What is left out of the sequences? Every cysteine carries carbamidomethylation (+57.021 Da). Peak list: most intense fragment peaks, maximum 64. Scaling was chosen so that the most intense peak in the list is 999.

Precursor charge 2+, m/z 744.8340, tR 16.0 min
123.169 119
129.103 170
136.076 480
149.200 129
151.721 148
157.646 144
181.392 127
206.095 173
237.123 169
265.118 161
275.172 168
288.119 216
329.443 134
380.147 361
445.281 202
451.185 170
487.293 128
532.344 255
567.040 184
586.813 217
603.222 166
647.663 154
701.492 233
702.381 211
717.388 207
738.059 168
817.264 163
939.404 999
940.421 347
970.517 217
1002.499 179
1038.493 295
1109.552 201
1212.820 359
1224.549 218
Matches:
  YTDAVGSDQYNQK, 85%
Modified residues: none
Mass error: +0.4 ppm
Intensity explained: 43%
Order not shown by the fragments: Y1-T2, G6-N11, Q12-K13
Matched peaks: 129.103 is y1-H2O | 136.076 is imm Y | 237.123 is a2 | 265.118 is b2 | 275.172 is y2 | 288.119 is internal TDA | 380.147 is b3 | 451.185 is b4 | 939.404 is y8 | 1038.493 is y9 | 1224.549 is y11

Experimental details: The sample was digested using trypsin. Setup: LTQ Orbitrap Elite, HCD.